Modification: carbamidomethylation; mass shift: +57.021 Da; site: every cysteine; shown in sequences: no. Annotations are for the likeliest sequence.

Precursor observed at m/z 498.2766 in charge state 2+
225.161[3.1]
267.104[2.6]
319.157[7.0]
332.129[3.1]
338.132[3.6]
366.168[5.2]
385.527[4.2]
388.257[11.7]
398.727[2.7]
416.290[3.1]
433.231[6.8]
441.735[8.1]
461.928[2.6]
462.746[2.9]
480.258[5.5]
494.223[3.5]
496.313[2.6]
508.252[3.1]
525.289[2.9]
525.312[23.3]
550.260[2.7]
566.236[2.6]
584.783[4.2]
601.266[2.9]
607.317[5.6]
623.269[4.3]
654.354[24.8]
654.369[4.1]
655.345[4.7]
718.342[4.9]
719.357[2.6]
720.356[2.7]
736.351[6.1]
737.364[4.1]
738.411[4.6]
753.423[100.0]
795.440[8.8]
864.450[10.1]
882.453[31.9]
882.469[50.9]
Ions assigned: 388.257 = y4, 525.312 = y5, 654.354 = y6, 753.423 = y7, 882.469 = y8, 441.735 = y8++, 864.450 = y8-H2O, 718.342 = b7-H2O
Proposed sequence: IEVEHAGLK - 0.99
Formula: C44H74N12O14
Precursor mass error: -6.1 ppm
Share of listed intensity explained: 60%
Backbone bonds with an ion: 5 of 8
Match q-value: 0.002
Measured neutral mass: 994.539 Da

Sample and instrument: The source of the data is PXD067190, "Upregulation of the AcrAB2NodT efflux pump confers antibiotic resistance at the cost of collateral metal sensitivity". This sample is of Caulobacter vibrioides origin. The proteins had been digested by trypsin. The instrument was timsTOF Pro.